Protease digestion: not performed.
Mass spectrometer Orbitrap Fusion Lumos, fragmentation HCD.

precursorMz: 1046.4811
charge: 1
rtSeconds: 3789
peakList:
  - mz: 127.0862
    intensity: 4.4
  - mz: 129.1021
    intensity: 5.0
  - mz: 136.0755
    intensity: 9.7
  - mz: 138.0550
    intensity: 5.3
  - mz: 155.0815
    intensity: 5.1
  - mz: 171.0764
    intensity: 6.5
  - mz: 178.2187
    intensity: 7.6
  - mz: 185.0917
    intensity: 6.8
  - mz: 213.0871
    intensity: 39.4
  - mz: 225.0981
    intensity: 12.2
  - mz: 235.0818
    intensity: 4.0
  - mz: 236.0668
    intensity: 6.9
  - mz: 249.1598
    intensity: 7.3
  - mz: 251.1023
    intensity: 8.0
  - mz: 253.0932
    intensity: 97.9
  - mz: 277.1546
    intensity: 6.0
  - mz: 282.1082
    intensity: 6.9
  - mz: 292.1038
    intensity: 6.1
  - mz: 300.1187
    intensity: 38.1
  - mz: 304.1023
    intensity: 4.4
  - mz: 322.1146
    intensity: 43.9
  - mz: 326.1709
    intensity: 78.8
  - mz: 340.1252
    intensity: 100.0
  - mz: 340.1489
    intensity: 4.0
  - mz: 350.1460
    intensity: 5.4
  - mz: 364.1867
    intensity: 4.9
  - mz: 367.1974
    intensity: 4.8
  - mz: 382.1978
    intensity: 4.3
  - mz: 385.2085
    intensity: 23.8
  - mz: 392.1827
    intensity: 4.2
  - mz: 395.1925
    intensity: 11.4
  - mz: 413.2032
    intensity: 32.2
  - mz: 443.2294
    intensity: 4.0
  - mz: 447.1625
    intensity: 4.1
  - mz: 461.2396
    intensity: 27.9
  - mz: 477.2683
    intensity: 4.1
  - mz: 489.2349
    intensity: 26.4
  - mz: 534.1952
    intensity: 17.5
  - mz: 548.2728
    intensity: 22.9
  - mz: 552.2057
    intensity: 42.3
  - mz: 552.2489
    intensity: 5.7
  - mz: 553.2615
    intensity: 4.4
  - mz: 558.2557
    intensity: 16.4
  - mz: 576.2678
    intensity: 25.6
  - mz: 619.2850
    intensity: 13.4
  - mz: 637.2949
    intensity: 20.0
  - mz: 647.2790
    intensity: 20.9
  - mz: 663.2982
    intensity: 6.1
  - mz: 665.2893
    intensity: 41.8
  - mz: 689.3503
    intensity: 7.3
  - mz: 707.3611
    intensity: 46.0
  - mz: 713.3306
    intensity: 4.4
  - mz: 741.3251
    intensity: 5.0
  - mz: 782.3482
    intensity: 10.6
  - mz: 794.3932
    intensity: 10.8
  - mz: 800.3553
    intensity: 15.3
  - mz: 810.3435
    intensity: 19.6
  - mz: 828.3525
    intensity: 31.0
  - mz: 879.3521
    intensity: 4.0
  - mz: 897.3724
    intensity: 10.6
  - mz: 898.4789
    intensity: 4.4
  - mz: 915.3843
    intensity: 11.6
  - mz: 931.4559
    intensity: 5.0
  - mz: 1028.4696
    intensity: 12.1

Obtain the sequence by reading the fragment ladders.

Since the precursor at m/z 1046.4811 has charge 1+, its neutral mass is 1045.474 Da.

The y ladder begins at 19.018 (water plus a proton) and is read from the C-terminus:
y 382.1978: +363.1800 = an open gap
y 707.3611: +325.1633 = an open gap
y 794.3932: +87.0321 = S
y 931.4559: +137.0627 = H
From the last y ion to the intact peptide (MH+): 115.03 = D

Here is the b series, read from the N-terminus and starting from a proton (1.007):
b2 253.0932: +252.0859 = possibly D + H (order not shown)
b3 340.1252: +87.0320 = S
b5 552.2057: +212.0805 = possibly D + P (order not shown)
b6 665.2893: +113.0836 = L/I
b7 828.3525: +163.0632 = Y
b8 915.3843: +87.0318 = S
Last b ion to whole peptide (MH+, less water): 113.09 = L/I

Combined: DHS{212.0805}LYSL. These steps give only the mass of each gap. I and L are not distinguished.

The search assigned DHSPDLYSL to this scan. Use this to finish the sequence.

PD accounts for the 212.0805 gap (calc. 212.080).
Calculated mass 1045.472 Da; observed 1045.474 Da.

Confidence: very high
Annotated peaks: 340.1252 is b3 | 253.0932 is b2 | 326.1709 is int. PDL | 707.3611 is y6 | 552.2057 is b5 | 665.2893 is b6 | 213.0871 is int. PD | 300.1187 is int. SPD | 413.2032 is int. SPDL | 828.3525 is b7 | 489.2349 is int. PDLY | 576.2678 is int. PDLYS | 647.2790 is b6-H2O | 637.2949 is a6 | 810.3435 is b7-H2O | 534.1952 is b5-H2O | 800.3553 is a7 | 225.0981 is a2 | 1028.4696 is parent-H2O | 915.3843 is b8 | 794.3932 is y7 | 897.3724 is b8-H2O | 136.0755 is immonium Y | 251.1023 is int. YS | 689.3503 is y6-H2O | 249.1598 is int. LY-CO | 282.1082 is int. SPD-H2O | 185.0917 is int. SP | 277.1546 is int. LY | 931.4559 is y8 | 364.1867 is y3-H2O | 382.1978 is y3 | 392.1827 is int. DLY | 477.2683 is y4-H2O